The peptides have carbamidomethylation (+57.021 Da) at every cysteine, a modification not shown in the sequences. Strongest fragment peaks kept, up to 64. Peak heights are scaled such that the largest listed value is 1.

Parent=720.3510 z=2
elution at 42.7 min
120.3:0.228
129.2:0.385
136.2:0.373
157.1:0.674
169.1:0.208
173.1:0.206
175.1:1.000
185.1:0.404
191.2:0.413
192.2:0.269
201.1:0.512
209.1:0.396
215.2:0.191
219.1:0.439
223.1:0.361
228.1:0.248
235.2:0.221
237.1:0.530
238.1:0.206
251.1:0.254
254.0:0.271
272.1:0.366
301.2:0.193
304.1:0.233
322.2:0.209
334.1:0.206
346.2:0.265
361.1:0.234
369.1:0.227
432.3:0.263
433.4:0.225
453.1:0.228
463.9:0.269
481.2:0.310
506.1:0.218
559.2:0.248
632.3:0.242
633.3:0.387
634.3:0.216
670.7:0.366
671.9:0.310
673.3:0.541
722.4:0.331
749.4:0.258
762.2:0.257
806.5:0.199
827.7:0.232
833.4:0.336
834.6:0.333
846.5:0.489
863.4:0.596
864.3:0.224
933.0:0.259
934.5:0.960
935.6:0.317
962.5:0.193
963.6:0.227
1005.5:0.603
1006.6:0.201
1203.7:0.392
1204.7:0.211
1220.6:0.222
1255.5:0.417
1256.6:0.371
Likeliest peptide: AISYAAGSCALAER
Posterior probability: 99%
PTMs: only the fixed ones | Calculated monoisotopic mass: 1438.6875 Da | Mass error: -0.0 ppm | Backbone bonds with an ion: 8 of 13 | Taxon: Mycolicibacterium smegmatis | Order taken from the database: A1-I2, S8-A12
Peak assignments:
120.3:0.228 ?
129.2:0.385 ?
136.2:0.373 Y immonium
157.1:0.674 a2 or y1-H2O
169.1:0.208 ?
173.1:0.206 ?
175.1:1.000 y1
185.1:0.404 b2
191.2:0.413 ?
192.2:0.269 ?
201.1:0.512 ?
209.1:0.396 ?
215.2:0.191 ?
219.1:0.439 ?
223.1:0.361 ?
228.1:0.248 ?
235.2:0.221 ?
237.1:0.530 ?
238.1:0.206 ?
251.1:0.254 ?
254.0:0.271 ?
272.1:0.366 b3
301.2:0.193 ?
304.1:0.233 y2
322.2:0.209 ?
334.1:0.206 ?
346.2:0.265 ?
361.1:0.234 ?
369.1:0.227 ?
432.3:0.263 y8^2+
433.4:0.225 ?
453.1:0.228 ?
463.9:0.269 ?
481.2:0.310 ?
506.1:0.218 ?
559.2:0.248 b6-H2O or y5
632.3:0.242 ?
633.3:0.387 ?
634.3:0.216 ?
670.7:0.366 ?
671.9:0.310 ?
673.3:0.541 ?
722.4:0.331 ?
749.4:0.258 ?
762.2:0.257 ?
806.5:0.199 y7
827.7:0.232 ?
833.4:0.336 ?
834.6:0.333 ?
846.5:0.489 ?
863.4:0.596 y8
864.3:0.224 y8 isotope
933.0:0.259 ?
934.5:0.960 y9
935.6:0.317 y9 isotope
962.5:0.193 ?
963.6:0.227 ?
1005.5:0.603 y10
1006.6:0.201 y10 isotope
1203.7:0.392 ?
1204.7:0.211 ?
1220.6:0.222 ?
1255.5:0.417 y12
1256.6:0.371 y12 isotope

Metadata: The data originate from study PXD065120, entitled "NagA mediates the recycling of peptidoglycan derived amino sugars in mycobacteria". Sample species: Mycolicibacterium smegmatis. Conditions of this sample: material: whole cells; medium: Middlebrook 7H9; time: mid-exponential phase (OD600 0.8); genotype: nagA deletion mutant. Digestion enzyme: trypsin. Data were collected on Orbitrap Fusion. MS2 resolution: low (0.5 m/z tolerance).